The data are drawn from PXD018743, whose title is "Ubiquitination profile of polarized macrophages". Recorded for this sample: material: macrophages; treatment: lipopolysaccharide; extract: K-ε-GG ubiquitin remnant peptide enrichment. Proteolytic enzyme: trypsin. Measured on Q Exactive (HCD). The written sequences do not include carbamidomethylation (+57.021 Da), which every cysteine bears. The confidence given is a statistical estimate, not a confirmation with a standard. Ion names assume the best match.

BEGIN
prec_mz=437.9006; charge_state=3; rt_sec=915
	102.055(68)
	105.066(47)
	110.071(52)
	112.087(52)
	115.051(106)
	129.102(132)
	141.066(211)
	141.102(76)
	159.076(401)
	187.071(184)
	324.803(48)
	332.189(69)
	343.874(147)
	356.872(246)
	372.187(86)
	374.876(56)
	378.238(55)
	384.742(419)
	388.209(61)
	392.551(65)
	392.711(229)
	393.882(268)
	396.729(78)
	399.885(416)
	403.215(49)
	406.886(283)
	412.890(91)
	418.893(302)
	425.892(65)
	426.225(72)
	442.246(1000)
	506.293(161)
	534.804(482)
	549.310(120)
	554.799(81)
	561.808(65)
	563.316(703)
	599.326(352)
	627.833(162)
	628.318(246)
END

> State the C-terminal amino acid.
Arginine (R).

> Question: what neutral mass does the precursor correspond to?
It is 1310.680 Da, since (m/z − 1.00728) × 3 gives that value.

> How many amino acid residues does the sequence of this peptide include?
It contains 10 residues.

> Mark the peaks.
y5 628.32 | y6²⁺ 392.71 | y7²⁺ 442.25 | y8²⁺ 563.32 | y9²⁺ 627.83 | y9³⁺ 418.89 | b2 187.07 | y8-NH3²⁺ 554.80 | a2 159.08 | imm. E 102.06 | imm. R-NH3 112.09

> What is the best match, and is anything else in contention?
GEK[+114.0429]VRPNQNR
Confidence: 99%
Close rivals: none